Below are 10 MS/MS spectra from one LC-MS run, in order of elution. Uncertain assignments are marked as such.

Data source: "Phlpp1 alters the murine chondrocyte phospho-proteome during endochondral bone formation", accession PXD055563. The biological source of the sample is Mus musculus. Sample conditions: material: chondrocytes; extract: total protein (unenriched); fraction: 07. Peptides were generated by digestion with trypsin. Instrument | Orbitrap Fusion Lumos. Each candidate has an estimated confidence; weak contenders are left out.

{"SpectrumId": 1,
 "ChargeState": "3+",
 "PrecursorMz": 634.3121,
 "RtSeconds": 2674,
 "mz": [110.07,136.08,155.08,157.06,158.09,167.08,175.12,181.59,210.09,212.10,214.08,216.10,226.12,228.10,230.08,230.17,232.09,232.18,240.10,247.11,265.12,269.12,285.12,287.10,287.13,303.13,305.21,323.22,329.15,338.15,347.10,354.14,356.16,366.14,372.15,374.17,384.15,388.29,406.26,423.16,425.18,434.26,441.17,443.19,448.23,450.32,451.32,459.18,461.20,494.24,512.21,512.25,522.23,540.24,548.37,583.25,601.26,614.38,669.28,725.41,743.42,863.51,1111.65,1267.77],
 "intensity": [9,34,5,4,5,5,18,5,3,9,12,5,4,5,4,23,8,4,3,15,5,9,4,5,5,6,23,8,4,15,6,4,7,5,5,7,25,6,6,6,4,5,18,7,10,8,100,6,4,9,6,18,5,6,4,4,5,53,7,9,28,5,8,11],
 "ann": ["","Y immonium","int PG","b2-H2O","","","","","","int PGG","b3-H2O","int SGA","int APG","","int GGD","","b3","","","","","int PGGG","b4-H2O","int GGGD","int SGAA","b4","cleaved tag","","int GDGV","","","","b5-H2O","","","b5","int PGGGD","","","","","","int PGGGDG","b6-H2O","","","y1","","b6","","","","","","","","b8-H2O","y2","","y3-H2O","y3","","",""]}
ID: SSGAASSAPGGGDGVEYK[+304.2071]
Confidence in the match: probable, 90%
Other possibilities: none found

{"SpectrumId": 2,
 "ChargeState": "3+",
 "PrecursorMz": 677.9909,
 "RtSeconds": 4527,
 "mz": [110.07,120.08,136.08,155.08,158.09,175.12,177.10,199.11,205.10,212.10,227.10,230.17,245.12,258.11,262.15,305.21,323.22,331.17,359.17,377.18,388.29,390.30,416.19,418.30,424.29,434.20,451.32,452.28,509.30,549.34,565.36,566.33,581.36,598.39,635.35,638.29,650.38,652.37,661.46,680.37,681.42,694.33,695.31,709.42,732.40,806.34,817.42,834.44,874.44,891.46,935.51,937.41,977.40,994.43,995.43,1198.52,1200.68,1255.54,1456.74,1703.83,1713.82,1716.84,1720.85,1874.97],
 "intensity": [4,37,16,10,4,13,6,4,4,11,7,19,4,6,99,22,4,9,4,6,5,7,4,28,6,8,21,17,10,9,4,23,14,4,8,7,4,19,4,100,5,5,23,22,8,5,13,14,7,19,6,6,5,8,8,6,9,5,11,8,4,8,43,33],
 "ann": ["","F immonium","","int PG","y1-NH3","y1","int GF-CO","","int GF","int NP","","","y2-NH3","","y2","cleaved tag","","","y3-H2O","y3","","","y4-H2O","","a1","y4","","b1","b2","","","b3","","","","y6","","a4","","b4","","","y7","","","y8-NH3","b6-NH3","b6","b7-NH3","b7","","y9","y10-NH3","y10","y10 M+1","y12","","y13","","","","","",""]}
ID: [+304.2071]-FGGNPGGFGNQGGFGN[+0.9840]SR
Confidence in the match: secure, 99%
Other possibilities: none found

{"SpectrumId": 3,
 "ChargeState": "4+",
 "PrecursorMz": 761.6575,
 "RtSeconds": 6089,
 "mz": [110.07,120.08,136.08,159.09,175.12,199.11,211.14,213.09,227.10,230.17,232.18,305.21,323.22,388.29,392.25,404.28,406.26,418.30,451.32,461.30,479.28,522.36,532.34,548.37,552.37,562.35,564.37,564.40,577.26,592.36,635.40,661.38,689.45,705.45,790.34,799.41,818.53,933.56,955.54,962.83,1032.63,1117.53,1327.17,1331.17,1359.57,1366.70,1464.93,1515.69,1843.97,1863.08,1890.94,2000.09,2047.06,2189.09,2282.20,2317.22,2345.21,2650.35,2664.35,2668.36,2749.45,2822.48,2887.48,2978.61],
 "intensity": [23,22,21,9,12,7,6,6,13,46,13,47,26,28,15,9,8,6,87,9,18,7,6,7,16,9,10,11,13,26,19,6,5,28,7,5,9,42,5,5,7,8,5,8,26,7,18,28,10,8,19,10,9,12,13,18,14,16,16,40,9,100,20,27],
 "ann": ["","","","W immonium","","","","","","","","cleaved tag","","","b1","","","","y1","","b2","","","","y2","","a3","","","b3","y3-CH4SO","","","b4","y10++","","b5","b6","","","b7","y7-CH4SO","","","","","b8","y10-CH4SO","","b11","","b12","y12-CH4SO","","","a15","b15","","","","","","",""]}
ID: [+304.2071]-SSILLDVK[+304.2071]PWDDETDM[+15.9949]TK[+304.2071] plus a sodium ion in place of a proton (+21.982 Da), site not determined
Confidence in the match: probable, 85%
Other possibilities: none found

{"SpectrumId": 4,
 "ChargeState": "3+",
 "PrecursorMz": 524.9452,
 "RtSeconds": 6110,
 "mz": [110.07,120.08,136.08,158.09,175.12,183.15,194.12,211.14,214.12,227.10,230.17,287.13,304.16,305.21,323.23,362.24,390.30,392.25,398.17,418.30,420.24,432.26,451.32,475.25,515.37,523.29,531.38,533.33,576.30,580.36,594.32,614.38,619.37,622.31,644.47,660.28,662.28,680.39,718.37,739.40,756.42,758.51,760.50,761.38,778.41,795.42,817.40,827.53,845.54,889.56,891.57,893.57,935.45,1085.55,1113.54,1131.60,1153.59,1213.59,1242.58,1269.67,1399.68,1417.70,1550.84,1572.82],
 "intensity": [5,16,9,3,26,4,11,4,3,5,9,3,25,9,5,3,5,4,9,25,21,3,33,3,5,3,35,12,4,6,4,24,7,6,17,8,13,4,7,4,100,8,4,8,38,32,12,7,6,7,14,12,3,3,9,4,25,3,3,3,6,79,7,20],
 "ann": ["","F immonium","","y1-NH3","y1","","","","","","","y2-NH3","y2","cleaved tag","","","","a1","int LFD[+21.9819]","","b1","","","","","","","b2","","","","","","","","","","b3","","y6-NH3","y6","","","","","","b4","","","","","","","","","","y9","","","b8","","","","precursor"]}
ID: [+304.2071]-DLFDPIIEER and a sodium ion in place of a proton (+21.982 Da), position not fixed by the fragments
Confidence in the match: probable, 90%
Other possibilities: none found

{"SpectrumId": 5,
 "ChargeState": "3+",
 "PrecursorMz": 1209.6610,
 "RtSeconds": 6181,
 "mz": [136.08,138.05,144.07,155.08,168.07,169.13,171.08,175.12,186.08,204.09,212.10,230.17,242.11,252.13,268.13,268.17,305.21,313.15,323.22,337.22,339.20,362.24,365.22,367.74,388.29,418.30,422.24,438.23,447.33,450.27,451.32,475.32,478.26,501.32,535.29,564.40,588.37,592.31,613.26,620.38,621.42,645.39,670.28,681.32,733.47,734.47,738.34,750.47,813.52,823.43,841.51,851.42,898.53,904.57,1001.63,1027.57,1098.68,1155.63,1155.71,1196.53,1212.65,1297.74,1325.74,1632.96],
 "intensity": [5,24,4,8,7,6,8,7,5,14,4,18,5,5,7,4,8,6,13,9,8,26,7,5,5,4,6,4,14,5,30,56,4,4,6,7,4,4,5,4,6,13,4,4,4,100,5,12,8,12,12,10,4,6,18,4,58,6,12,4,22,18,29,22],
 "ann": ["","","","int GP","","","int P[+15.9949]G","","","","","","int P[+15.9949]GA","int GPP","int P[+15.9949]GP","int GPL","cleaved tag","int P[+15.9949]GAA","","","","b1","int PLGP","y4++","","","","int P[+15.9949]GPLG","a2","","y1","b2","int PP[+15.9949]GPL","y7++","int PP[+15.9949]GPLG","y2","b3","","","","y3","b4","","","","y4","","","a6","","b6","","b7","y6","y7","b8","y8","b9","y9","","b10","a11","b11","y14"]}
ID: [+304.2071]-GIP[+15.9949]GPVGEQGLP[+15.9949]GAAGQDGPP[+15.9949]GPLGPPGLP[+15.9949]GLK[+304.2071]
Confidence in the match: uncertain, 60%
Other possibilities: none found

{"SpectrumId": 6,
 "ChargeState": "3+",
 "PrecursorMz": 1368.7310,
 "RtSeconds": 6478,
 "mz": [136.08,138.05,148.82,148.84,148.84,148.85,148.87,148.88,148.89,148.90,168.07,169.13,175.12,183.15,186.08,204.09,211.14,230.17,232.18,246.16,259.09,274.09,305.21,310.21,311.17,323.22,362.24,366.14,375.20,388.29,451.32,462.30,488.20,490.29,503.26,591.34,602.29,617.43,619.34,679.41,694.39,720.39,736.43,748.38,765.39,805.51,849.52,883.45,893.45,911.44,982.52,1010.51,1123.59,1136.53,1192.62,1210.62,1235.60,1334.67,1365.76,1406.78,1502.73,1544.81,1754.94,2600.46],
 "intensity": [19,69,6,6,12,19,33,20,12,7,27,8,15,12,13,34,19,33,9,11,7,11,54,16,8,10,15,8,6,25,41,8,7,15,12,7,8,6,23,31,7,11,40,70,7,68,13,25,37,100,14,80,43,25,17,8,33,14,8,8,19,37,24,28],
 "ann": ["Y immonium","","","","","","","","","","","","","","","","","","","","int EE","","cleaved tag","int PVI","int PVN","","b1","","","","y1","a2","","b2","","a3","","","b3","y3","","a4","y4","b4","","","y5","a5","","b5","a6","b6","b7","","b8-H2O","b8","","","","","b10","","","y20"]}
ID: [+304.2071]-GQEEYVLSYEPVNQQEVNYTRPVIILGPMK[+304.2071] selected as M+2
Confidence in the match: uncertain, 55%
Other possibilities: [+304.2071]-GQEEYVLSYEPVN[+0.9840]QQEVNYTRPVIILGPMK[+304.2071] selected as M+1 (outside chance, 15%); [+304.2071]-GQEEYVLSYEPVNQQEVN[+0.9840]YTRPVIILGPMK[+304.2071] selected as M+1 (outside chance, 10%)
Deamidation and a 13C precursor both add about 1 Da.

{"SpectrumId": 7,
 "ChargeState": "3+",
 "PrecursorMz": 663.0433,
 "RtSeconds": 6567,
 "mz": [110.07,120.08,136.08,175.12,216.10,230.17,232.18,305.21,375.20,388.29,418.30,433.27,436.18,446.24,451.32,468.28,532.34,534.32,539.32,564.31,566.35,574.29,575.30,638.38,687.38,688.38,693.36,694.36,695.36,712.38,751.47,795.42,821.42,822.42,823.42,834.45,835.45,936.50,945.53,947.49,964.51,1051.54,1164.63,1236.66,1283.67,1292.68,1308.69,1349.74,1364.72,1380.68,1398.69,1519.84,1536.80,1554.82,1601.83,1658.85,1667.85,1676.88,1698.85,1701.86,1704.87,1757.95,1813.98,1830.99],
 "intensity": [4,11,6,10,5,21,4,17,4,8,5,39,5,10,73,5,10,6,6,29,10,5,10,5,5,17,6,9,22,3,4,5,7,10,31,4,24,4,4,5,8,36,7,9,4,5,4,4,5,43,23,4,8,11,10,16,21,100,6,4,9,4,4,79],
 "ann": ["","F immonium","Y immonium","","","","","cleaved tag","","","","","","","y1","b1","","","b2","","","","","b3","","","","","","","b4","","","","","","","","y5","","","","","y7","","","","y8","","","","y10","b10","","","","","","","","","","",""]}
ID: [+304.2071]-YAVLYQPLFDK[+304.2071], carrying a sodium ion in place of a proton (+21.982 Da) at an undetermined site
Confidence in the match: probable, 90%
Other possibilities: none found

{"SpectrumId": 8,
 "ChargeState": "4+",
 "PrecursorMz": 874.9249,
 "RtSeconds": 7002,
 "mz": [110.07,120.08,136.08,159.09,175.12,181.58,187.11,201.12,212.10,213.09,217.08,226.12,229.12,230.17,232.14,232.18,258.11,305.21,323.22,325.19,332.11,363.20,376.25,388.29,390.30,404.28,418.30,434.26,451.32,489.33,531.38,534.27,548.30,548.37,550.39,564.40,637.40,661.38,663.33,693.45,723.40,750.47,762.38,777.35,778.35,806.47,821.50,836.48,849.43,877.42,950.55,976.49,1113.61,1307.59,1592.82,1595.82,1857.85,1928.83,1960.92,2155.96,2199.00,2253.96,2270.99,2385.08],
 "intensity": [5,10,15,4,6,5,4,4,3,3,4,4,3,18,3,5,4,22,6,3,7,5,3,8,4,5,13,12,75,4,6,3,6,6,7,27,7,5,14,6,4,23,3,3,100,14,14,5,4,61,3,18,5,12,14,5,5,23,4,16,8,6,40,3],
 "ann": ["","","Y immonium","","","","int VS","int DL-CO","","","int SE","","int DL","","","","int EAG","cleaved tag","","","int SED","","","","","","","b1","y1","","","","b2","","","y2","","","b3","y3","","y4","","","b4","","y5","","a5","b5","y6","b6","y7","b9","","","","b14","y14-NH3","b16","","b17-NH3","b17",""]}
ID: [+304.2071]-ENDDVVSEDLVQQDVQDLYEAGELK[+304.2071] with a calcium ion in place of two protons (+37.947 Da); the site is not settled
Confidence in the match: probable, 90%
Other possibilities: none found

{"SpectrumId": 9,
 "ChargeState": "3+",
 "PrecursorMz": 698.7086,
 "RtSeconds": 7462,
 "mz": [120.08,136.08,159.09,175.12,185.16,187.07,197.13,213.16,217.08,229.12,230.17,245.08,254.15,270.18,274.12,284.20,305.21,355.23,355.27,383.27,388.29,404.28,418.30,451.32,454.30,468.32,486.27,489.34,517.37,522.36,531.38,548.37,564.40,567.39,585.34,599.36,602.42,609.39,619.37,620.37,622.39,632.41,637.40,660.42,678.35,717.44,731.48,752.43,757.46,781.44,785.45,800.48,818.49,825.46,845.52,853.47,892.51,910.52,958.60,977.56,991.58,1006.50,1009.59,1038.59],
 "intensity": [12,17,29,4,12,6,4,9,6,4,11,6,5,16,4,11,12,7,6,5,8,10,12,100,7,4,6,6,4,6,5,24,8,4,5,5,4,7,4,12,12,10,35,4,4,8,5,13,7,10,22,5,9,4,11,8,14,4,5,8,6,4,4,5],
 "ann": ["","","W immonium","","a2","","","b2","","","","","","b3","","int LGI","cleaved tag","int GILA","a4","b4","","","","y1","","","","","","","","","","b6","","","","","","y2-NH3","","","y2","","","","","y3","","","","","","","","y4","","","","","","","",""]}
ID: VLGILAMIDEGETDWK[+304.2071]
Confidence in the match: secure, 99%
Other possibilities: none found

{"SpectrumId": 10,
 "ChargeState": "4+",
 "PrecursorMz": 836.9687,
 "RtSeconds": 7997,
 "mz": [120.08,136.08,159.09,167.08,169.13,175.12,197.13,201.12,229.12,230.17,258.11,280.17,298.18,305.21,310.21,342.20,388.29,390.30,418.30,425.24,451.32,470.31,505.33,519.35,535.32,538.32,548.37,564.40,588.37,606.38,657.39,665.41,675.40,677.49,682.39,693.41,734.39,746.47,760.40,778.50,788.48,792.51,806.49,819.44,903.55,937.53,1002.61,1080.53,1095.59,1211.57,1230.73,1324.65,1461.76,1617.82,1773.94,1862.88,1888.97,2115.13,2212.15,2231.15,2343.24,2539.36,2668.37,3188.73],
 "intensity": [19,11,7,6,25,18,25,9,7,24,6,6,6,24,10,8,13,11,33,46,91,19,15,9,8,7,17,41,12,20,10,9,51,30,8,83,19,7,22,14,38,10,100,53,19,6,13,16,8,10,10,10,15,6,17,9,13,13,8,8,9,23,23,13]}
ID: no confident match